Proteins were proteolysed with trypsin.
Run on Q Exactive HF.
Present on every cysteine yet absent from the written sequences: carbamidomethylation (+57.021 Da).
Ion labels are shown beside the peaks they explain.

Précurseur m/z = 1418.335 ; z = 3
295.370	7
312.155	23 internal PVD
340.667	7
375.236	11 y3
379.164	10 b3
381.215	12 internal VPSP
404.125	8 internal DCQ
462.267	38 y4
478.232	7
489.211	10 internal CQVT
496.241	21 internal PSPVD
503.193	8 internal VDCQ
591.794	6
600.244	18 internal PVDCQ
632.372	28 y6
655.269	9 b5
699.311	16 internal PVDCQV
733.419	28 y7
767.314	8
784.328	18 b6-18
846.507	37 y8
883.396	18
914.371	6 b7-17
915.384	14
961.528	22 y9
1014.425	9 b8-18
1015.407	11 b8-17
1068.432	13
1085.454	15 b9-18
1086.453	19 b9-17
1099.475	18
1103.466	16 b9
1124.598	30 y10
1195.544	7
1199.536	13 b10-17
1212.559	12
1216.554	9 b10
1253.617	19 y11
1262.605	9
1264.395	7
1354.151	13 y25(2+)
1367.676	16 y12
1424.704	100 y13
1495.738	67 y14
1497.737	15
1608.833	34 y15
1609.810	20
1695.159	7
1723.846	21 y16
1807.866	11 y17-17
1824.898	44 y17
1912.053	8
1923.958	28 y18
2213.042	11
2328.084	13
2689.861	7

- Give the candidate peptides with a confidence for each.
  NTYFEFETALACVPSPVDCQVTDLAGNEYDLTGLSTVR (very high, 99%)

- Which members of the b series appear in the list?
  b3, b5, b9 and b10.

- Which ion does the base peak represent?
  You are looking at y13 at m/z 1424.704, which corresponds to the last 13 residues (GNEYDLTGLSTVR), charge 1+.